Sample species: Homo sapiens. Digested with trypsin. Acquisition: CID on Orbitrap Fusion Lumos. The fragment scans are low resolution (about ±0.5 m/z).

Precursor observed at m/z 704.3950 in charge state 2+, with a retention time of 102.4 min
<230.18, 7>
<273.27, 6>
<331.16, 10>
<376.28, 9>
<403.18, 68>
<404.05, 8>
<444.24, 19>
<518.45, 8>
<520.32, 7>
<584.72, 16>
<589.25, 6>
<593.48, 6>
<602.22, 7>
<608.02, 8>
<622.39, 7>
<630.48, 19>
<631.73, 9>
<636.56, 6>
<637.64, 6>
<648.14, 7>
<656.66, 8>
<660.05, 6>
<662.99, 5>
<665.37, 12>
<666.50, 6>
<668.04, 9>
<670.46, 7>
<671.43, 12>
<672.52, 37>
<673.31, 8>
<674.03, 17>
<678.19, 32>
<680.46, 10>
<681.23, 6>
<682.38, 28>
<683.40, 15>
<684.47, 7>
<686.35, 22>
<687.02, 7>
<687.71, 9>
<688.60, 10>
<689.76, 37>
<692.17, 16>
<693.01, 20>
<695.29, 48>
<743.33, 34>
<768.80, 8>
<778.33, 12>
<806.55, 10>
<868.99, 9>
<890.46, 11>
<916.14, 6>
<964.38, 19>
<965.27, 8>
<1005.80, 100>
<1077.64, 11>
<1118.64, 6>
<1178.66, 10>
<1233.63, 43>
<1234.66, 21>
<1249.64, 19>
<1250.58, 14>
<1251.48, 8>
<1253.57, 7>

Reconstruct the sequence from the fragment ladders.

The 2+ precursor at m/z 704.3950 corresponds to a neutral mass of 1406.775 Da.

y series, read from the C-terminus, beginning at water plus a proton (19.018):
y 403.18: +384.16 = an unread stretch
y 665.37: +262.19 = a gap, perhaps D + F, or D + M(+15.99), or M + M, or V + Y
y 778.33: +112.96 = L/I
y 964.38: +186.05 = W
y 1077.64: +113.26 = L/I
MH+ exceeds the last y ion by 330.14, corresponding to T with the terminal +229.16

Start at 1.007 (a proton) and follow the b series from the N-terminus:
b1 331.16: +330.15 = T with the terminal +229.16
b2 444.24: +113.08 = L/I
b4 743.33: +299.09 = a gap, perhaps L/I + W
b5 890.46: +147.13 = F
b7 1118.64: +228.18 = a gap, perhaps D + L/I, or E + V, or M + P, or N + N
b8 1233.63: +114.99 = D
Gap between the last b ion and the whole peptide (MH+, less water): 156.14 = R

Joining the ladders at b 890.46 and y 403.18: 115.15 = D
Joining the ladders at b 1118.64 and y 403.18: 113.03 = L/I

The matching peptide is [+229.1629]-TLWLFDIDR; 1406.776 Da is its calculated mass. The mass differences alone cannot distinguish L from I.

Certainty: 99%
Fragment assignments:
b(1) 331.16
y(3) 403.18
y(3) 13C 404.05
b(2) 444.24
a(3) 602.22
y(5) 665.37
y(5) 13C 666.50
p-H2O^2 695.29
b(4) 743.33
y(6) 778.33
b(5) 890.46
y(7) 964.38
y(7) 13C 965.27
y(8) 1077.64
b(7) 1118.64
b(8) 1233.63
b(8) 13C 1234.66